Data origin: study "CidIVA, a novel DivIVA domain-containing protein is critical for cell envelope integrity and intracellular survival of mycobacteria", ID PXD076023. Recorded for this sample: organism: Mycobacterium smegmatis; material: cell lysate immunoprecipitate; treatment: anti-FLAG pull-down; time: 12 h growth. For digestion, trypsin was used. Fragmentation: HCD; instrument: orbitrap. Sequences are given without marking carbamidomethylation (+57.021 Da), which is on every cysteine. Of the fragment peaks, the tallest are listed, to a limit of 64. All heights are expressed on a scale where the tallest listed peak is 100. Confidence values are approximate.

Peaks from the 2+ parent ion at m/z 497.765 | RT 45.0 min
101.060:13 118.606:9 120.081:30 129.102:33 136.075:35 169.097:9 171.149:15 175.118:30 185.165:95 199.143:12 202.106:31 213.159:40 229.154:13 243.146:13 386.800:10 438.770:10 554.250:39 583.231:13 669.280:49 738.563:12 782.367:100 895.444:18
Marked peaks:
175.12: y(1) +R
554.25: y(4) +EYS
669.28: y(5) +D
782.37: y(6) +L
895.44: y(7) +L
213.16: b(2) +VL
185.17: a(2)
136.08: immonium Y
First choice: VLLDEYSR
Posterior probability: 0.99
Modifications: none; Elemental formula: C44H71N11O15; Share of listed intensity explained: 65%; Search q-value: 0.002; Stretches of unproven order: E5-S7